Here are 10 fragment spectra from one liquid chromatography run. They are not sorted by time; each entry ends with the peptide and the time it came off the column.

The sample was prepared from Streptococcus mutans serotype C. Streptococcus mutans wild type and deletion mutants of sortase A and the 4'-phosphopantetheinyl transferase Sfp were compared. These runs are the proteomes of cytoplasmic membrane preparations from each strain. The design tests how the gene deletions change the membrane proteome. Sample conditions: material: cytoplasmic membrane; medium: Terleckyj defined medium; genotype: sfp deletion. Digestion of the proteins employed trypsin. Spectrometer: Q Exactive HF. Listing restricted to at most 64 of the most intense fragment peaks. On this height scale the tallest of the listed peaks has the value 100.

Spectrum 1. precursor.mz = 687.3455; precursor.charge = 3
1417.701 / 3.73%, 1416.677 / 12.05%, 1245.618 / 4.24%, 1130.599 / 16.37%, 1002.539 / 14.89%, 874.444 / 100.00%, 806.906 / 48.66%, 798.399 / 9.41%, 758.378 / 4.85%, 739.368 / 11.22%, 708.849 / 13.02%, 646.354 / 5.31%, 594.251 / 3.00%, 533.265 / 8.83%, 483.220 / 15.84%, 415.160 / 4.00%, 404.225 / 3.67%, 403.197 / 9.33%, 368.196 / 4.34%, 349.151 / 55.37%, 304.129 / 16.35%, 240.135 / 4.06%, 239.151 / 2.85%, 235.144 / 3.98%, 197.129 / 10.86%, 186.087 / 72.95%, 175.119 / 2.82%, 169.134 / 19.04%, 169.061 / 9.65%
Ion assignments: 175.119 (y1), 404.225 (y3), 533.265 (y4), 646.354 (y5), 874.444 (y7), 1002.539 (y8), 1130.599 (y9), 1245.618 (y10), 1416.677 (y12), 708.849 (y12++), 758.378 (y13++), 806.906 (y14++), 186.087 (b2), 349.151 (b3), 798.399 (y14-NH3++), 169.061 (b2-NH3), 169.134 (VP-CO internal), 197.129 (VP internal), 483.220 (PVGND internal)
Interpretation: ANYVPVGNDQKPMIEQTR
Conf.: 0.99
tR = 43.2 min

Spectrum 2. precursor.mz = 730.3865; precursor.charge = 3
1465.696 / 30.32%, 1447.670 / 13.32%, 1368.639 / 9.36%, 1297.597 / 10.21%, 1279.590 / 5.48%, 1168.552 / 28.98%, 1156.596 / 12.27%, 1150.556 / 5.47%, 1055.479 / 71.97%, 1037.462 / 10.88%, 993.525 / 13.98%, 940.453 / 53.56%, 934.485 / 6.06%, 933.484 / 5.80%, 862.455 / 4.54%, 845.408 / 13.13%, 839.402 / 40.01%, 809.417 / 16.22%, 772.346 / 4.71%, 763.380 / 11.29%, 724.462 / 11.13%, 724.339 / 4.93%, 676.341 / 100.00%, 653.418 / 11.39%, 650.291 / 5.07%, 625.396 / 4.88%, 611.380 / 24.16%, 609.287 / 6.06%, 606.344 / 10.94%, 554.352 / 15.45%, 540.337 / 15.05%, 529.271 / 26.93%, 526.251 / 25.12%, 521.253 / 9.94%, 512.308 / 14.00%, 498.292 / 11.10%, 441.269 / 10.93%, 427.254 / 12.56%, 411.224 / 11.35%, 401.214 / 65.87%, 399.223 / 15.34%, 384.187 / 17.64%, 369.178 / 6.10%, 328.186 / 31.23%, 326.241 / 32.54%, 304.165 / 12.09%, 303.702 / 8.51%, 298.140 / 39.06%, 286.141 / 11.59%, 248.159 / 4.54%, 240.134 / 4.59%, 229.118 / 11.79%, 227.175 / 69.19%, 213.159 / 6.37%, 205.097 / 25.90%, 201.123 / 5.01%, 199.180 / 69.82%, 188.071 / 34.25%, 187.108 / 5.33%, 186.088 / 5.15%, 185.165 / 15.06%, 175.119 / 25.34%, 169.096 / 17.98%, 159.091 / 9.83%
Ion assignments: 175.119 (y1), 304.165 (y2), 401.214 (y3), 529.271 (y4), 676.341 (y5), 839.402 (y6), 940.453 (y7), 1055.479 (y8), 1168.552 (y9), 1297.597 (y10), 1368.639 (y11), 1465.696 (y12), 227.175 (b2), 326.241 (b3), 554.352 (b5), 653.418 (b6), 724.462 (b7), 384.187 (y3-NH3), 1037.462 (y8-H2O), 1150.556 (y9-H2O), 1279.590 (y10-H2O), 1447.670 (y12-H2O), 724.339 (y12-H2O++), 199.180 (a2), 169.096 (AP internal), 185.165 (IV-CO internal), 201.123 (ID-CO internal), 213.159 (IV internal), 229.118 (ID internal), 240.134 (APA internal), 286.141 (DVA internal), 298.140 (PAE internal), 328.186 (VID internal), 369.178 (APAE internal), 399.223 (IDVA internal), 411.224 (PAEI internal), 427.254 (VIDV internal), 441.269 (IVID internal), 526.251 (PAEID internal)
Interpretation: IIVIDVAPAEIDTYFQPER
Conf.: 0.99
Probable second peptide in the scan: IIGIDLGTTNSAVAVLEGTESK, 3+, precursor 730.06. Ions: 512.308 (b5), 521.253 (y5), 763.380 (y7), 862.455 (y8), 933.484 (y9)
tR = 118.6 min

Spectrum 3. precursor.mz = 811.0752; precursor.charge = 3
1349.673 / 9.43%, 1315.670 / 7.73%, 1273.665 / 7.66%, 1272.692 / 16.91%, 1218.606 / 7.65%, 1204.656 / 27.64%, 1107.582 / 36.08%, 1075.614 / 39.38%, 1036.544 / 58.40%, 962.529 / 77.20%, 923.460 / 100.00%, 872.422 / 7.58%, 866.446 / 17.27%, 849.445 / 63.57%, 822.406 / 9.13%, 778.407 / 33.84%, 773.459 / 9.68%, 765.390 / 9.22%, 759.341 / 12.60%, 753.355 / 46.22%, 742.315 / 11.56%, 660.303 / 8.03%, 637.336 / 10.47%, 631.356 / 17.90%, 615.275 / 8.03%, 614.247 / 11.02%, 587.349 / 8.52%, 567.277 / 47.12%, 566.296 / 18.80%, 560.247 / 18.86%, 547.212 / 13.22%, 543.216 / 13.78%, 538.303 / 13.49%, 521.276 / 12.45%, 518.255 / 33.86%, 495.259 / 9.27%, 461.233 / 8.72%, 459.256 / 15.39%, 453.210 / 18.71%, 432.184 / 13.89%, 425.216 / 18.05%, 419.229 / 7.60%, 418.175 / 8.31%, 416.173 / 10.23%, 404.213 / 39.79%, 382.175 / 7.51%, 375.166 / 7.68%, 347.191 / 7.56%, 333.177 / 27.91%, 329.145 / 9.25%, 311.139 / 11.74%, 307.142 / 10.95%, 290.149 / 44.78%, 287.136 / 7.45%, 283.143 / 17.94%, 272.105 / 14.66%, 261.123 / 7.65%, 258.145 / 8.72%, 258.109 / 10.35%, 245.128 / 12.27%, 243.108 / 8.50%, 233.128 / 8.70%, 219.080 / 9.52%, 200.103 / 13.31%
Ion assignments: 333.177 (y3), 404.213 (y4), 567.277 (y5), 753.355 (y6), 866.446 (y7), 923.460 (y8), 1036.544 (y9), 1107.582 (y10), 1349.673 (y12), 290.149 (b3), 453.210 (b4), 566.296 (b5), 637.336 (b6), 765.390 (b7), 822.406 (b8), 258.145 (y2-H2O), 1218.606 (y11-NH3), 425.216 (a4), 538.303 (a5), 200.103 (AQ internal), 233.128 (PY-CO internal), 243.108 (NQ internal), 258.109 (AGE internal), 261.123 (PY internal), 283.143 (FY-CO internal), 311.139 (FY internal), 375.166 (PYN internal), 382.175 (AFY internal), 432.184 (GPYN internal), 495.259 (AFYL internal)
Interpretation: AAFYLAQGPYNQALGLWYAGEK
Conf.: 0.99
tR = 117.8 min

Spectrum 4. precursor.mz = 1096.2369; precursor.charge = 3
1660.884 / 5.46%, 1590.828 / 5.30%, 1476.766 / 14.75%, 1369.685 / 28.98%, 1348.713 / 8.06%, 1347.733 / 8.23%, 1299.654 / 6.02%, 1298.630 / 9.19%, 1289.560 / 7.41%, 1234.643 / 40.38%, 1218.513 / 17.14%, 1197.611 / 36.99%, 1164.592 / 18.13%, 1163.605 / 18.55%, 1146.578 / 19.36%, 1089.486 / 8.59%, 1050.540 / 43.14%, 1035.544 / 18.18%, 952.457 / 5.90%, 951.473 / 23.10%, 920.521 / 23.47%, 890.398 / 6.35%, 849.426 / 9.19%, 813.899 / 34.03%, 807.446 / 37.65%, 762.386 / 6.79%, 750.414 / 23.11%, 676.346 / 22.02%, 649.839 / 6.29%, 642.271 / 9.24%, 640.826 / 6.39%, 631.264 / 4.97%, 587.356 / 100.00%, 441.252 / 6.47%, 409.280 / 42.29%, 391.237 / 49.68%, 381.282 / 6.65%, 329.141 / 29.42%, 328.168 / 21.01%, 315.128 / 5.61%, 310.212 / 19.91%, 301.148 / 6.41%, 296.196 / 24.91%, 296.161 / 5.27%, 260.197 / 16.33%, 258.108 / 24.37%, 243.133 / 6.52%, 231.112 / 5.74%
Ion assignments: 260.197 (y2), 391.237 (y3), 587.356 (y5), 750.414 (y6), 807.446 (y7), 920.521 (y8), 1035.544 (y9), 1163.605 (y10), 1234.643 (y11), 1347.733 (y12), 1476.766 (y13), 1660.884 (y15), 296.196 (b3), 409.280 (b4), 951.473 (b10), 1050.540 (b11), 1197.611 (b12), 1369.685 (b14), 1146.578 (y10-NH3), 381.282 (a4), 243.133 (LE internal), 258.108 (QE internal), 301.148 (TAQ internal), 310.212 (PVI internal), 315.128 (AQD internal), 328.168 (PVM internal), 329.141 (AQE internal), 441.252 (PVML internal)
Interpretation: VPVIPGSDGEVFTAQEALEIAQDIGYPVMLK
Conf.: 0.98
tR = 157.5 min

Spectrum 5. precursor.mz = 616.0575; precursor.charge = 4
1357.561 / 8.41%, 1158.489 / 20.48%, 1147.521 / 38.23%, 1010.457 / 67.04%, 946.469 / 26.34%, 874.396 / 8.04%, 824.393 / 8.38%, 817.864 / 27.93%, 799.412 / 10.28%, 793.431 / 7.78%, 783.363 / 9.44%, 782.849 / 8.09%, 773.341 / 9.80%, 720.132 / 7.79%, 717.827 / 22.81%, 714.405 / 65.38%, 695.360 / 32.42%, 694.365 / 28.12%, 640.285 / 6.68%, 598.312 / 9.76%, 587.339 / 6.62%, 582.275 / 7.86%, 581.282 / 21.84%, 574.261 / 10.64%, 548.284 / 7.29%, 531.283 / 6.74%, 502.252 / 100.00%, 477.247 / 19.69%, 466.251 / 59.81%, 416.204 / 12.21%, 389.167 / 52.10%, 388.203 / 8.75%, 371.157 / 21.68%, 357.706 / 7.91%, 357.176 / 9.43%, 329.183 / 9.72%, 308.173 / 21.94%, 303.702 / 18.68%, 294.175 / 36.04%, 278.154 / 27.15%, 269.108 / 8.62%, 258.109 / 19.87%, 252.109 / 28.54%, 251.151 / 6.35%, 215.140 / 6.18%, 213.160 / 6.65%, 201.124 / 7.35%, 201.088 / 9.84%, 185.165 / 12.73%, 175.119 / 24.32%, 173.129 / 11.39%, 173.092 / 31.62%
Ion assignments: 278.154 (y2), 477.247 (y4), 548.284 (y5), 695.360 (y6), 824.393 (y7), 1010.457 (y9), 1147.521 (y10), 574.261 (y10++), 717.827 (y13++), 817.864 (y15++), 874.396 (y16++), 252.109 (b2), 389.167 (b3), 502.252 (b4), 308.173 (b5++), 714.405 (b6), 357.706 (b6++), 388.203 (y3-H2O), 773.341 (y14-H2O++), 371.157 (b3-H2O), 598.312 (b5-NH3), 173.092 (AE-CO internal), 185.165 (IV-CO internal), 201.088 (AE internal), 213.160 (IV internal), 251.151 (HL internal), 258.109 (AEG internal), 269.108 (MH internal), 357.176 (AEGV internal)
Interpretation: NHHLIVLAEGVMHGEEFAAQMK
Conf.: 0.99
Probable second peptide in the scan: EGLM(+15.99)TTIHAYTGDQMVLDGPHR, 4+, precursor 615.29. Ions: 175.119 (y1), 466.251 (y4), 581.282 (y5), 694.365 (y6), 793.431 (y7)
tR = 83.1 min

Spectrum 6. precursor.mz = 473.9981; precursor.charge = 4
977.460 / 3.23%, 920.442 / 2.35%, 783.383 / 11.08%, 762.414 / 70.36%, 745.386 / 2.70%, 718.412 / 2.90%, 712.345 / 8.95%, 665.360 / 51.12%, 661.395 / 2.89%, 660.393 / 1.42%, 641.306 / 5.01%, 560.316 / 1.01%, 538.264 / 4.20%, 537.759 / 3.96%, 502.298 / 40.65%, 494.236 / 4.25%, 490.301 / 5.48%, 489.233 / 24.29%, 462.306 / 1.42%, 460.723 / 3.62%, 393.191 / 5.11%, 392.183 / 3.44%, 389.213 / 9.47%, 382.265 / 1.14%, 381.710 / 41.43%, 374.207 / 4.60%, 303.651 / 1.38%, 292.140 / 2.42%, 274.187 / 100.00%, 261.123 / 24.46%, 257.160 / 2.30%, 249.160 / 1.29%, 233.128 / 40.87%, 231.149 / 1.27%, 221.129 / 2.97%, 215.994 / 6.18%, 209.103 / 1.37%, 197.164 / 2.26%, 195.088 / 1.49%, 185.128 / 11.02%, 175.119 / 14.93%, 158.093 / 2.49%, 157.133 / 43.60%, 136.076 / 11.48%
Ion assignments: 175.119 (y1), 393.191 (y3), 494.236 (y4), 641.306 (y5), 712.345 (y6), 783.383 (y7), 920.442 (y8), 460.723 (y8++), 977.460 (y9), 489.233 (y9++), 537.759 (y10++), 490.301 (b4), 718.412 (b6), 158.093 (y1-NH3), 462.306 (a4), 538.264 (y10++ iso1)
Interpretation: KITFLDTPGHAAFTSMR
Conf.: 0.99
tR = 60.9 min

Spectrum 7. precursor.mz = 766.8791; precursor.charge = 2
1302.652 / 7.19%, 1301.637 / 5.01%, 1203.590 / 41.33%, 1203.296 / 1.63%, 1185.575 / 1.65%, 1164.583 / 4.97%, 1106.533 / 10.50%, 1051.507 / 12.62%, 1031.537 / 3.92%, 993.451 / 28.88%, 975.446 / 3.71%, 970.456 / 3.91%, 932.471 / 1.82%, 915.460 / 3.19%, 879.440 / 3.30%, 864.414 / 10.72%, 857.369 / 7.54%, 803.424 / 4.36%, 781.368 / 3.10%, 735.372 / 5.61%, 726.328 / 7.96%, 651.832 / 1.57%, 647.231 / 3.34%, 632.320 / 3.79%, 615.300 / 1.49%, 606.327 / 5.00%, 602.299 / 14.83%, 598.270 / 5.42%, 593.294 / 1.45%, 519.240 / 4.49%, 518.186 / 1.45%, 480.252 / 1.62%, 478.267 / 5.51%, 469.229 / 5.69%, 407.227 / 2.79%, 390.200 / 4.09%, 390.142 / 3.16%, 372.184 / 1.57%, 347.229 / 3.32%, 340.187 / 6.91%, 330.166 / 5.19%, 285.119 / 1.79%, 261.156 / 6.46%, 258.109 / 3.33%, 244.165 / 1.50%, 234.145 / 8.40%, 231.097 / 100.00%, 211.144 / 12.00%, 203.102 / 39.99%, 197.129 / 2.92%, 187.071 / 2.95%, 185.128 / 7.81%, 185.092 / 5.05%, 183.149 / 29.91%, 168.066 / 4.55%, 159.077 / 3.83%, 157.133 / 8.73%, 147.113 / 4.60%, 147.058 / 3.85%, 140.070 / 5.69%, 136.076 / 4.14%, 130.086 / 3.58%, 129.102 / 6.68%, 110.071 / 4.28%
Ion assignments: 147.113 (y1), 234.145 (y2), 347.229 (y3), 478.267 (y4), 606.327 (y5), 735.372 (y6), 864.414 (y7), 993.451 (y8), 1106.533 (y9), 1203.590 (y10), 602.299 (y10++), 1302.652 (y11), 651.832 (y11++), 231.097 (b2), 330.166 (b3), 129.102 (y1-H2O), 130.086 (y1-NH3), 975.446 (y8-H2O), 1185.575 (y10-H2O), 593.294 (y10-H2O++), 203.102 (a2), 183.149 (PI-CO internal), 197.129 (VP internal), 211.144 (PI internal), 258.109 (EQ internal), 340.187 (PIE internal), 469.229 (PIEE internal), 598.270 (PIEEE internal), 726.328 (PIEEEQ internal)
Interpretation: TEVPIEEEQMLSK
Conf.: 0.99
Probable second peptide in the scan: IATGEAGGITQHIGAYQIEEGGK, 3+, precursor 767.39. Ions: 185.128 (b2), 261.156 (y3), 390.200 (y4), 519.240 (y5), 632.320 (y6), 1051.507 (y10), 1164.583 (y11)
tR = 59.6 min

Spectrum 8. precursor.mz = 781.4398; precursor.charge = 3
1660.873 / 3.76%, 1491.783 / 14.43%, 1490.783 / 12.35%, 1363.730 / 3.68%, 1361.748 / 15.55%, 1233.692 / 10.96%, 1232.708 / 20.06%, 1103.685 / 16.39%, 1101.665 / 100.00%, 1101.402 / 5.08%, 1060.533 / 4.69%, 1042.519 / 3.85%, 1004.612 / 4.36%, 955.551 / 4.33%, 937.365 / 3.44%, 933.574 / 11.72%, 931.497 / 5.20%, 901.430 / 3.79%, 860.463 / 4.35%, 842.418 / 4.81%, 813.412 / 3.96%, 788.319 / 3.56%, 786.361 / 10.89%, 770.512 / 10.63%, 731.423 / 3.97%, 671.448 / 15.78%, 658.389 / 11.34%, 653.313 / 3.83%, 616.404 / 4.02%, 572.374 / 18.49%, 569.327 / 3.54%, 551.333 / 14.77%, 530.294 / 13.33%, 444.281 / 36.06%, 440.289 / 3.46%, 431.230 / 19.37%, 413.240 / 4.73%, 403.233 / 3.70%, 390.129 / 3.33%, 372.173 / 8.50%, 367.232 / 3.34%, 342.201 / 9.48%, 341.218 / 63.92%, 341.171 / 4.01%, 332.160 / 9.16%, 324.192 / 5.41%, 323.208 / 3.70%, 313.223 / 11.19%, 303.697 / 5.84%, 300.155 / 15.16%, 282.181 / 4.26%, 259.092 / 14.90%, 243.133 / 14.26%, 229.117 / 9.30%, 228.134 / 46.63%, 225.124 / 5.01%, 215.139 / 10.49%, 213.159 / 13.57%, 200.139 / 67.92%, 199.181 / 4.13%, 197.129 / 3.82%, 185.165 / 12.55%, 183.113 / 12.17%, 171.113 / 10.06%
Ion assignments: 444.281 (y4), 572.374 (y5), 671.448 (y6), 770.512 (y7), 933.574 (y8), 1004.612 (y9), 1101.665 (y10), 551.333 (y10++), 1232.708 (y11), 1361.748 (y12), 1490.783 (y13), 228.134 (b2), 341.218 (b3), 440.289 (b4), 569.327 (b5), 323.208 (b3-H2O), 324.192 (b3-NH3), 200.139 (a2), 313.223 (a3), 171.113 (LG internal), 185.165 (LV-CO internal), 213.159 (LV internal), 215.139 (EL-CO internal), 225.124 (EL-H2O internal), 229.117 (VE internal), 243.133 (EL internal), 259.092 (EE internal), 300.155 (ELG internal), 332.160 (PAY internal), 342.201 (LVE internal), 390.129 (EEM internal), 413.240 (ELGL internal), 431.230 (PAYV internal), 530.294 (PAYVV internal), 658.389 (PAYVVK internal), 1491.783 (y13 iso1)
Interpretation: NLLVELGLEEMPAYVVKPSIK
Conf.: 0.99
tR = 113.5 min

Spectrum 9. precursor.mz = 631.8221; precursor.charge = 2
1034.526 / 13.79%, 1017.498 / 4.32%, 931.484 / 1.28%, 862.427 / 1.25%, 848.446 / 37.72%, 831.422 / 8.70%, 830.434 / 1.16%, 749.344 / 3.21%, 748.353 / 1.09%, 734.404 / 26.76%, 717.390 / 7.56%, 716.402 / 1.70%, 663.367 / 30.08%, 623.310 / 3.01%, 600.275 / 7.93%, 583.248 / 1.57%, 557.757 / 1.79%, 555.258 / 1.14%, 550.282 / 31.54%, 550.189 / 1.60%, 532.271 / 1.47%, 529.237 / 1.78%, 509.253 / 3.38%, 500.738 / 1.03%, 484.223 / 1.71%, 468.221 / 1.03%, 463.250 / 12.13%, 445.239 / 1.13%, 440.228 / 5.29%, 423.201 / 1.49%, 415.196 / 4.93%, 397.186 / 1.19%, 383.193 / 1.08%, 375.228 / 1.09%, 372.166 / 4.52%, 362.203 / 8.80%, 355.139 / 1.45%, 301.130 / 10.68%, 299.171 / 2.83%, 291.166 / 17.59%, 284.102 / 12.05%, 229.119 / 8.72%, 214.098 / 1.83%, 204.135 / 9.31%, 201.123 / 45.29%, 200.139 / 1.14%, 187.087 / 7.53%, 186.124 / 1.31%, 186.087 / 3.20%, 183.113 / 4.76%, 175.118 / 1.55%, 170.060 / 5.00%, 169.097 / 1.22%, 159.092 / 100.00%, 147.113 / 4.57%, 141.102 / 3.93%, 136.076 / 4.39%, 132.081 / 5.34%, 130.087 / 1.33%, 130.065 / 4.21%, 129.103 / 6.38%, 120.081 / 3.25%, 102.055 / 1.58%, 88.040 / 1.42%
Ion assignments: 147.113 (y1), 204.135 (y2), 291.166 (y3), 362.203 (y4), 463.250 (y5), 550.282 (y6), 663.367 (y7), 734.404 (y8), 848.446 (y9), 1034.526 (y10), 229.119 (b2), 415.196 (b3), 529.237 (b4), 600.275 (b5), 129.103 (y1-H2O), 130.087 (y1-NH3), 186.124 (y2-H2O), 445.239 (y5-H2O), 532.271 (y6-H2O), 830.434 (y9-H2O), 831.422 (y9-NH3), 1017.498 (y10-NH3), 509.253 (y10-NH3++), 397.186 (b3-H2O), 583.248 (b5-NH3), 88.040 (a1), 201.123 (a2), 623.310 (precursor-NH3++), 186.087 (NA internal), 299.171 (NAL internal), 301.130 (WN internal), 372.166 (WNA internal), 159.092 (immonium W)
Interpretation: DLWNALSTASGK
Conf.: 0.99
tR = 86.6 min

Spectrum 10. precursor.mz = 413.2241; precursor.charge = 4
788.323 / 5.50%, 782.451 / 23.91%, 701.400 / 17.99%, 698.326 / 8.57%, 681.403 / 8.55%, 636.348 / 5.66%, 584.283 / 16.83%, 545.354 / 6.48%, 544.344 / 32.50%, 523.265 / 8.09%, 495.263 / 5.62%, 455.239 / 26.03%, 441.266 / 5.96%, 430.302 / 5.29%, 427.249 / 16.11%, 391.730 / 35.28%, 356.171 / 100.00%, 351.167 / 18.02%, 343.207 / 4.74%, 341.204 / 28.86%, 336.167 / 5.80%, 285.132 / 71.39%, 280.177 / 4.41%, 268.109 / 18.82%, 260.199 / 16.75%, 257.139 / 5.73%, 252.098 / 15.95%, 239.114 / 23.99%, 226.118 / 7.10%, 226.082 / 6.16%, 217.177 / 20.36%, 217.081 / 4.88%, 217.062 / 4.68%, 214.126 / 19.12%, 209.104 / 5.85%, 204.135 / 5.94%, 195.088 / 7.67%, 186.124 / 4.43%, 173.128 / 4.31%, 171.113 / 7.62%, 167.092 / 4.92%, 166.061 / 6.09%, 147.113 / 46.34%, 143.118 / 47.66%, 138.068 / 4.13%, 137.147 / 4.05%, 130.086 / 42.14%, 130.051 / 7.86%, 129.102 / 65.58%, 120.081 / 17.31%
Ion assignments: 147.113 (y1), 260.199 (y2), 430.302 (y4), 544.344 (y5), 681.403 (y6), 341.204 (y6++), 782.451 (y7), 391.730 (y7++), 441.266 (y8++), 285.132 (b2), 356.171 (b3), 455.239 (b4), 584.283 (b5), 698.326 (b6), 129.102 (y1-H2O), 130.086 (y1-NH3), 257.139 (a2), 143.118 (AV-CO internal), 171.113 (AV internal), 209.104 (HA internal), 239.114 (TH internal), 120.081 (immonium F)
Interpretation: FHAVENAVTHNGLLK
Conf.: 0.99
tR = 39.7 min